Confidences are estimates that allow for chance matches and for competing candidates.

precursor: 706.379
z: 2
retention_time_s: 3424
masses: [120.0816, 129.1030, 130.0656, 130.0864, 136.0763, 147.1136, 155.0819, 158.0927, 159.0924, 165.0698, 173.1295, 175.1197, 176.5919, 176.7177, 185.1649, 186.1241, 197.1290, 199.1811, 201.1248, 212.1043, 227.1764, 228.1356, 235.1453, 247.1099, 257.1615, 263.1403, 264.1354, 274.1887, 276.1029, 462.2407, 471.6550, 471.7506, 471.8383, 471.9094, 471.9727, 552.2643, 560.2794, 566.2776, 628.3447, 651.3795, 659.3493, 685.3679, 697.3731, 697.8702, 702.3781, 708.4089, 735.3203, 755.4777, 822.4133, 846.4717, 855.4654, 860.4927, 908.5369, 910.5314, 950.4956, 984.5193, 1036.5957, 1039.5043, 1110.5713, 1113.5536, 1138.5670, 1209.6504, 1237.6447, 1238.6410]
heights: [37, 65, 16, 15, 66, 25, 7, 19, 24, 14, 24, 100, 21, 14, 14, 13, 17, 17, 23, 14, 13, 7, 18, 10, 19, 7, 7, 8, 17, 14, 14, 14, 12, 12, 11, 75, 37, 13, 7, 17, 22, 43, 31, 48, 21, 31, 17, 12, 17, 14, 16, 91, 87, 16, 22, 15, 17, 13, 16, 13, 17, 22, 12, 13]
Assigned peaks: y1-17 (158.0927), y1 (175.1197), internal GIG (228.1356), y5 (628.3447), y6 (685.3679), precursor-18^2 (697.3731), precursor-17^2 (697.8702), y8 (855.4654), y9 (984.5193), y10 (1113.5536), a12 (1209.6504), b12 (1237.6447), b12+i (1238.6410)
Ranked matches:
* IGKEEGIGPENLR - 0.99
Modified residues: none; Calculated mass: 1410.7467 Da; Cleavages seen: 6 of 12; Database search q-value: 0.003; Protein: Acetyl-CoA carboxylase 1 (ACACA, Q13085); Residues: 1786-1798; Species: Homo sapiens; Precursor neutral mass: 1410.743 Da; Specificity: one end was not made by the enzyme; Order not shown by the fragments: I1-K3, G6-I7, P9-L12

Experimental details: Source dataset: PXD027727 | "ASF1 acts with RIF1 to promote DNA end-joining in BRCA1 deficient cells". Material from Homo sapiens was analysed. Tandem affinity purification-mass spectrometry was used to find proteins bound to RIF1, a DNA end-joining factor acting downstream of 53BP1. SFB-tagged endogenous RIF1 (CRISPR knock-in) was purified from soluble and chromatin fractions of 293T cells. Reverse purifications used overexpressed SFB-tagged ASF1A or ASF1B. Conditions of this sample: strain: HEK293T; material: cells; genotype: SFB tag knock-in at endogenous RIF1 N-terminus; treatment: bait: SFB-RIF1; extract: chromatin fraction, tandem affinity purification. The protein sample was treated with trypsin for digestion. Data were collected with HCD fragmentation on Q Exactive HF.